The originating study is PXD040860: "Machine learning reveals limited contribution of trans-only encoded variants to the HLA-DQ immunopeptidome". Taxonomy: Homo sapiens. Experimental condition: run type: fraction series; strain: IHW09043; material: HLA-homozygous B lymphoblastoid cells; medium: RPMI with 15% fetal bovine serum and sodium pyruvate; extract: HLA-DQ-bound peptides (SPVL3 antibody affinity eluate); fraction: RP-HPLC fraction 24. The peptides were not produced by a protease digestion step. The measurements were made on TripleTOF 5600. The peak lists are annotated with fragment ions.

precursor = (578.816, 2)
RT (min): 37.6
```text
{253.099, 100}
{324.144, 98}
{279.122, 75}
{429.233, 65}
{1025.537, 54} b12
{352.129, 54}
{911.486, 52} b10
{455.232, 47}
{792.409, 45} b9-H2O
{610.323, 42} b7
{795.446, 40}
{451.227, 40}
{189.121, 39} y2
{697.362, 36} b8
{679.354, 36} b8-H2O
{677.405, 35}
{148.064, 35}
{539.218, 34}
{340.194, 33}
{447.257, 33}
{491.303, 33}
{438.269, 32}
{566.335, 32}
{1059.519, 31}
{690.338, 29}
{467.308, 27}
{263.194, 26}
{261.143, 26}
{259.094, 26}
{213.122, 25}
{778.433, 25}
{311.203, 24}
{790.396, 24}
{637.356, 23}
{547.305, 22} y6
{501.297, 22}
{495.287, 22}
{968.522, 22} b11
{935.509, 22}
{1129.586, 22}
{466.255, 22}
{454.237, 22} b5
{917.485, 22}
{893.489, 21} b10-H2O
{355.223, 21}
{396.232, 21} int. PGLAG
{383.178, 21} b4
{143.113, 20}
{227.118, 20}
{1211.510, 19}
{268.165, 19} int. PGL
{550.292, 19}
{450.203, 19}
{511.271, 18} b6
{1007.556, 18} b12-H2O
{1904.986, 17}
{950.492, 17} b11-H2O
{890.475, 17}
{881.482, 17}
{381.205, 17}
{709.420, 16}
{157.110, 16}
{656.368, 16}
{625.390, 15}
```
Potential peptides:
1. DPGLAGVSLTGGL (very high)
Modifications: none
Elemental formula: C50H85N13O18
Theoretical neutral mass: 1155.6136 Da
Share of listed intensity explained: 26%
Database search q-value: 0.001
Taxon: Homo sapiens
Measured neutral mass: 1155.617 Da
Residues whose order the peaks leave open: D1-L4, L9-T10